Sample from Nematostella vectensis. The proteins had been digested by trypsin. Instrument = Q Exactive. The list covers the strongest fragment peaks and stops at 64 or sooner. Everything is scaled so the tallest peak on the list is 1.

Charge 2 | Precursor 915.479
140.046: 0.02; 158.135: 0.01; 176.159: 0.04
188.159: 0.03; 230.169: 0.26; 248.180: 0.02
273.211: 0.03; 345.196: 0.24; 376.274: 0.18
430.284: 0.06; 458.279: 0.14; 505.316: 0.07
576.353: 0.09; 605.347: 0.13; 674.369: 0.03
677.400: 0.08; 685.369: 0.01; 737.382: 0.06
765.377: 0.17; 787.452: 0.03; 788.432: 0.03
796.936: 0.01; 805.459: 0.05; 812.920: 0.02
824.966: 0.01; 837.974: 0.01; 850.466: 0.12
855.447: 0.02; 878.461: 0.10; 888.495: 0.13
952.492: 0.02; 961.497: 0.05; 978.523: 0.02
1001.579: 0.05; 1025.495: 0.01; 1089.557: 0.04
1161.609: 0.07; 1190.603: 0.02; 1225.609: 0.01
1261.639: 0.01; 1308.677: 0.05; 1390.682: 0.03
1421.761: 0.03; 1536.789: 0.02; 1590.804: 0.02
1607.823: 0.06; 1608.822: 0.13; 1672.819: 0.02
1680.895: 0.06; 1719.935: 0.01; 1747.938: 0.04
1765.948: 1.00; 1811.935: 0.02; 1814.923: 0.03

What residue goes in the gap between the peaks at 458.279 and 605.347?
The difference is 147.068, which corresponds to phenylalanine (F), residue mass 147.068.

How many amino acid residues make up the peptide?
It contains 11 residues.

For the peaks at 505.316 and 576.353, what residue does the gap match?
The interval measures 71.037 and matches alanine (A), residue mass 71.037.

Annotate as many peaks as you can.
[(230.169, "tag ion"), (345.196, "b1"), (376.274, "y1"), (765.377, "b4"), (458.279, "b2"), (605.347, "b3"), (888.495, "y6-CH4SO"), (850.466, "a5"), (878.461, "b5"), (576.353, "y3"), (677.400, "y4"), (505.316, "y2"), (1161.609, "y8-CH4SO"), (430.284, "a2"), (737.382, "a4"), (961.497, "b6-CH4SO"), (1308.677, "y9-CH4SO"), (805.459, "y5"), (1001.579, "y7-CH4SO"), (1089.557, "b7-CH4SO"), (788.432, "y5-NH3"), (1421.761, "y10-CH4SO"), (787.452, "y5-H2O"), (1390.682, "b10-CH4SO"), (1190.603, "b8-CH4SO"), (952.492, "y6"), (1261.639, "b9-CH4SO"), (1225.609, "y8"), (1025.495, "b6")]

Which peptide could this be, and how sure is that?
1. (tmt)-DLFC(cam)IM(ox)QTAEK(tmt) (confidence 99%)

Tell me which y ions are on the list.
y1, y2, y3, y4, y5, y6 and y8.

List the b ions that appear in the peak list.
b1, b2, b3, b4, b5 and b6.

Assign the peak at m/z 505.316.
The peak at m/z 505.316 is the ion y2, which here means the last 2 residues (EK), charge 1+.